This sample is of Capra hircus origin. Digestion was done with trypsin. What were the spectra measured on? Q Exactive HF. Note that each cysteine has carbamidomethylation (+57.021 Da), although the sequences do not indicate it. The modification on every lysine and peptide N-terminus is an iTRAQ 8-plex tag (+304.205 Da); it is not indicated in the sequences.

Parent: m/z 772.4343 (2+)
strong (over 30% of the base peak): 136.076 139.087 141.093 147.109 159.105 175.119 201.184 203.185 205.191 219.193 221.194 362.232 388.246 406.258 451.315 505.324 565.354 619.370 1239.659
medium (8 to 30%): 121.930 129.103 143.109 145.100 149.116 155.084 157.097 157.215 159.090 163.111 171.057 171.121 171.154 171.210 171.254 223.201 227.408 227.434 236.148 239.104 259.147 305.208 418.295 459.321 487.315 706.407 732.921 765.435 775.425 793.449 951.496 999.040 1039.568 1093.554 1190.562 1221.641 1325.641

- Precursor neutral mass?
  It comes to 1542.854 Da, via (m/z − 1.00728) × 2.

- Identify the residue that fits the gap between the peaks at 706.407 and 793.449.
  The difference is 87.042, which corresponds to serine (S), residue mass 87.032.

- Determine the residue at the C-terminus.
  That is lysine (K).

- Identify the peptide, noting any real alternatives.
  TVNSSWNK - 0.99

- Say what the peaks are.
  [(159.090, "Imm-W"), (406.258, "b1+"), (451.315, "y1+"), (487.315, "b2-H2O+"), (505.324, "b2+"), (565.354, "y2+"), (619.370, "b3+"), (706.407, "b4+"), (765.435, "a5+"), (775.425, "b5-H2O+"), (793.449, "b5+"), (1039.568, "y6+"), (1093.554, "b7+")]

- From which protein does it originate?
  Utrophin (UTRN, A0A452DQU9), residues 2157 to 2164 (not unique: other genes encoding it, 10).